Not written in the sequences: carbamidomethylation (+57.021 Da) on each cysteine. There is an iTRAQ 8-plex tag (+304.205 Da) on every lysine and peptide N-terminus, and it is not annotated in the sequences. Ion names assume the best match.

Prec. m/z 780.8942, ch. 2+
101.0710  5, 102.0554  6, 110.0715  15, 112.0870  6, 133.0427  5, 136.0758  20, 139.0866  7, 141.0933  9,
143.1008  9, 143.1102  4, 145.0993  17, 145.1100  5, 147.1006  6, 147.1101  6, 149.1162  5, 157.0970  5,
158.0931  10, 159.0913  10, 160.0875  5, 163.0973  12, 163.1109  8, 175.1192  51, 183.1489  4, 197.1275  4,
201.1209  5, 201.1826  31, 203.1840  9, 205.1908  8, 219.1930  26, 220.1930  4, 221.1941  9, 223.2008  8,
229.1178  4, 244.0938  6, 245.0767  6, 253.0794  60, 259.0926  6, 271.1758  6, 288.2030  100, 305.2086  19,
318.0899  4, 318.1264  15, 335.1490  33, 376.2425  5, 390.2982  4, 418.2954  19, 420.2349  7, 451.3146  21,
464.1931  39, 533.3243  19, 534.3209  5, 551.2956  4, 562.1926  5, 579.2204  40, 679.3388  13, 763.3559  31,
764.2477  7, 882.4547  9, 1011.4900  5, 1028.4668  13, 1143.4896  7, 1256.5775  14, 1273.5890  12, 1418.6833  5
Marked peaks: 102.0554 -> imm E | 112.0870 -> imm R-NH3 | 158.0931 -> y1-NH3 | 175.1192 -> y1 | 271.1758 -> y2-NH3 | 288.2030 -> y2 | 390.2982 -> a1 | 418.2954 -> b1 | 533.3243 -> b2 | 679.3388 -> y5 | 882.4547 -> b5 | 1011.4900 -> b6 | 1028.4668 -> y8 | 1143.4896 -> y9 | 1273.5890 -> b8
Best candidate: LDSFDEFDIR, 0.99
Modified residues: only the fixed ones; Calculated monoisotopic mass: 1559.7774 Da; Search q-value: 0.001; Protein: Putative rho GTPase-activating protein 12-like isoform X2 (C7M84_020438, A0A3R7MH82); Protein positions: 128-137; Neutral mass: 1559.774 Da; Termini: one end was not made by the enzyme

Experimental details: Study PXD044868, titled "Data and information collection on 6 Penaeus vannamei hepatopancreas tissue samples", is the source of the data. The sample derives from Penaeus vannamei. Experimental condition: material: hepatopancreas; treatment: white spot syndrome virus infection; time: 12 h post infection. Digestion protease: trypsin. Spectrometer: Q Exactive HF.